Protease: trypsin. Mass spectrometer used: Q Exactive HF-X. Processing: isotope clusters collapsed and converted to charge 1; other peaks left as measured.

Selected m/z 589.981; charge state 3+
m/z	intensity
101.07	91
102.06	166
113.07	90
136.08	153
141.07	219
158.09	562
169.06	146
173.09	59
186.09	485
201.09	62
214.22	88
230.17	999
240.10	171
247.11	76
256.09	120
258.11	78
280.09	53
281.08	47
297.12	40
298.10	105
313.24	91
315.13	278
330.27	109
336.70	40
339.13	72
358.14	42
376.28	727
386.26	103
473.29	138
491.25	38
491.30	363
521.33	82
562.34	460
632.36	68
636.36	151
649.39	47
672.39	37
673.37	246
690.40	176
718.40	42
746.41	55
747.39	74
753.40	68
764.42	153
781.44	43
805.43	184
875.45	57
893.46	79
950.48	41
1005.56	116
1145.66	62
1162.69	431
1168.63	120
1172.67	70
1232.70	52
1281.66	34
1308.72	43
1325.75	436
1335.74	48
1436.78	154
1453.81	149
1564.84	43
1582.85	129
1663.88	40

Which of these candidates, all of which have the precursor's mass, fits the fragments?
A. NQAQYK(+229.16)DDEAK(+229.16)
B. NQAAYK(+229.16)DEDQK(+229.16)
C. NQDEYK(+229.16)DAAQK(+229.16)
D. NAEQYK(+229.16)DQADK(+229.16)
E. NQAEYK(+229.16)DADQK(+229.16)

D. Tally of matched b and y ions: 1 for A, 1 for B, 2 for C, 11 for D and 5 for E.

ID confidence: confident, 99%
Fragment assignments: 376.28 is y1; 491.30 is y2; 562.34 is y3; 690.40 is y4; 805.43 is y5; 1162.69 is y6; 1325.75 is y7; 1453.81 is y8; 1582.85 is y9; 186.09 is b2; 315.13 is b3; 473.29 is y2-H2O; 672.39 is y4-H2O; 673.37 is y4-NH3; 336.70 is y4-H2O(2+); 1145.66 is y6-NH3; 1308.72 is y7-NH3; 1436.78 is y8-NH3; 718.40 is y8-H2O(2+); 1564.84 is y9-H2O; 169.06 is b2-NH3; 297.12 is b3-H2O; 298.10 is b3-NH3; 158.09 is a2; 173.09 is int(AE-CO); 201.09 is int(AE); 240.10 is int(EQ-H2O); 258.11 is int(EQ); 521.33 is int(YK(+229.16)); 636.36 is int(YK(+229.16)D); 649.39 is int(QYK(+229.16)); 764.42 is int(QYK(+229.16)D); 101.07 is imm Q; 102.06 is imm E; 136.08 is imm Y; 230.17 is cleaved tag